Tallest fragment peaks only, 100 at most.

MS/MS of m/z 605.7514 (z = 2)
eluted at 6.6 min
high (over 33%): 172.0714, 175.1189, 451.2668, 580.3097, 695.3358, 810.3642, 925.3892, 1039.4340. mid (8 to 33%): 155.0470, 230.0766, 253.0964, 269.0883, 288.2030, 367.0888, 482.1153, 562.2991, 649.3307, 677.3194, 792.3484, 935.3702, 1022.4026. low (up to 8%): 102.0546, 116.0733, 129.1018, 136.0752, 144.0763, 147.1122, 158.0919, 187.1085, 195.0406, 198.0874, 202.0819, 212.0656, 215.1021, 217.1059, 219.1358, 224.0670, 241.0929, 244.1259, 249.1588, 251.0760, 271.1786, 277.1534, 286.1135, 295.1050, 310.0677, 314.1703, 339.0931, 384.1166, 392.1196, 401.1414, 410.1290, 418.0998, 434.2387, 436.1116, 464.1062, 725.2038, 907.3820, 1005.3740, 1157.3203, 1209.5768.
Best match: GNNDDN[Deamidated]EYLR (99%)
Modifications: deamidation on N6
Formula: C48H71N15O22
Error: -1.3 ppm
Intensity explained: 77%
Order taken from the database: G1-N2
Matched peaks: 102.0546 = imm E; 136.0752 = imm Y; 144.0763 = a2; 155.0470 = b2-NH3; 158.0919 = y1-NH3; 172.0714 = b2; 175.1189 = y1; 202.0819 = int(ND-CO); 230.0766 = int(ND); 249.1588 = int(YL-CO); 269.0883 = b3-NH3; 271.1786 = y2-NH3; 277.1534 = int(YL); 286.1135 = b3; 288.2030 = y2; 384.1166 = b4-NH3; 401.1414 = b4; 434.2387 = y3-NH3; 451.2668 = y3; 562.2991 = y4-H2O; 580.3097 = y4; 677.3194 = y5-H2O; 695.3358 = y5; 792.3484 = y6-H2O; 810.3642 = y6; 907.3820 = y7-H2O; 925.3892 = y7; 1022.4026 = y8-NH3; 1039.4340 = y8

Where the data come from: Peptides were produced with trypsin as the protease.